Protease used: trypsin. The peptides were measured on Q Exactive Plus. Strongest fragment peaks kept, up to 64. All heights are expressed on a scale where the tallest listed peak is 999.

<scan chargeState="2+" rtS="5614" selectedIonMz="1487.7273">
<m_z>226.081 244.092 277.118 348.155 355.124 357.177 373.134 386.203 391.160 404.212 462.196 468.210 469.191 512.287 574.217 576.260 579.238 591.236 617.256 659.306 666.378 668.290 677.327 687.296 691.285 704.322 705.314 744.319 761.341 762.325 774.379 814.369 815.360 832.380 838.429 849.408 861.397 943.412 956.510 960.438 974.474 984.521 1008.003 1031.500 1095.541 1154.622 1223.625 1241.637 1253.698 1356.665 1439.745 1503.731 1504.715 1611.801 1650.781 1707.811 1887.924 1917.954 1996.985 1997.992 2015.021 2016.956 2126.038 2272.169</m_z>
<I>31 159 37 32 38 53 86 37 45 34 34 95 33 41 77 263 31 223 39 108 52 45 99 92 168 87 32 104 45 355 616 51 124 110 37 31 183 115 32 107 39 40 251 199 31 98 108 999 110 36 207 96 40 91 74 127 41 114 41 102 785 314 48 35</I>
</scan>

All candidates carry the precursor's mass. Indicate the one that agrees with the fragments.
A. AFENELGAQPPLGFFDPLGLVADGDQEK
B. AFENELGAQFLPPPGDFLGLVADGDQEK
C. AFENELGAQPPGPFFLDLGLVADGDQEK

A: AFENELGAQPPLGFFDPLGLVADGDQEK. Matched b and y ions: 22 for A, 16 for B and 17 for C.

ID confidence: very high, 99%
Peak annotations: {"int EN-H2O": 226.081, "int EN": 244.092, "int FE": 277.118, "b3": 348.155, "int ENE-H2O": 355.124, "int NEL": 357.177, "int ENE": 373.134, "y3-H2O": 386.203, "int FEN": 391.160, "y3": 404.212, "b4": 462.196, "int PPLGF": 512.287, "b5-NH3": 574.217, "y5": 576.260, "b5": 591.236, "int PLGFFD": 677.327, "b6-NH3": 687.296, "y6": 691.285, "b6": 704.322, "b7-NH3": 744.319, "b7": 761.341, "y7": 762.325, "b8-H2O": 814.369, "b8-NH3": 815.360, "b8": 832.380, "y8": 861.397, "b9-NH3": 943.412, "b9": 960.438, "y9": 974.474, "y19++": 1008.003, "y10": 1031.500, "y12-H2O": 1223.625, "y12": 1241.637, "y13": 1356.665, "y14": 1503.731, "y15": 1650.781, "y16": 1707.811, "y18": 1917.954, "y19-H2O": 1996.985, "y19-NH3": 1997.992, "y19": 2015.021, "y20-NH3": 2126.038}